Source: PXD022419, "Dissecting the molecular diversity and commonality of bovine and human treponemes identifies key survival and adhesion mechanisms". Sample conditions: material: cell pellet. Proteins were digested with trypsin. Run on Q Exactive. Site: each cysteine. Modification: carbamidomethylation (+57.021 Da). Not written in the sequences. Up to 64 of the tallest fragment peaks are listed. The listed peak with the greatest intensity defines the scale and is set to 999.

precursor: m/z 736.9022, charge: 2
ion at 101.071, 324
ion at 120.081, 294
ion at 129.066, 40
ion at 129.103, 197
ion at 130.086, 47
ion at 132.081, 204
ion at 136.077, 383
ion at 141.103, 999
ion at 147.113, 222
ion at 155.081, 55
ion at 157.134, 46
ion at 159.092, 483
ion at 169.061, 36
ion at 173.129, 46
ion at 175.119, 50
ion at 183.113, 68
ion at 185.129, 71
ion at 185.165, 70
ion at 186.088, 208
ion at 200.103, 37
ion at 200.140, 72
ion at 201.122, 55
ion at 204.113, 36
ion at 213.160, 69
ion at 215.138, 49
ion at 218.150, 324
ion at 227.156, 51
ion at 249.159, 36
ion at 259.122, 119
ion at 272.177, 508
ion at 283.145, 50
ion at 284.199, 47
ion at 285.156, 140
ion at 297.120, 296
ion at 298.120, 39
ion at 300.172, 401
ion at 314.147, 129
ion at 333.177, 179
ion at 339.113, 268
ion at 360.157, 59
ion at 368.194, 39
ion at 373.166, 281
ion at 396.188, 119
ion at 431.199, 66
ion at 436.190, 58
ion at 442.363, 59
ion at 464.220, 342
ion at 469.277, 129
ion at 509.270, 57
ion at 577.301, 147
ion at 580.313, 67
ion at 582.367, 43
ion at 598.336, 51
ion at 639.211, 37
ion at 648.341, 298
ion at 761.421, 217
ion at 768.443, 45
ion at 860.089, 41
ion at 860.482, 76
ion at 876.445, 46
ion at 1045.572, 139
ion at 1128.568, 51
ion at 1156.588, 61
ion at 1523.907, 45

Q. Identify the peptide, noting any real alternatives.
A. {"LWQGQVLAIMDAK": "very high, 99%"}

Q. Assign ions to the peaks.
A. 101.071 (immonium Q), 129.103 (y1-H2O+), 130.086 (y1-NH3+), 147.113 (y1+), 159.092 (immonium W), 200.140 (y2-H2O+), 201.122 (y2-NH3+), 218.150 (y2+), 272.177 (a2+), 284.199 (int VLA), 285.156 (int GQV), 300.172 (b2+), 314.147 (int QGQ), 333.177 (y3+), 360.157 (int IMD), 431.199 (int AIMD), 464.220 (y4+), 577.301 (y5+), 648.341 (y6+), 761.421 (y7+), 860.482 (y8+), 1045.572 (y10+)

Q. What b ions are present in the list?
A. b2.

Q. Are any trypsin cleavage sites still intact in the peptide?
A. Missed sites: 0.

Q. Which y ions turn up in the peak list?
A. y1, y2, y3, y4, y5, y6, y7, y8 and y10.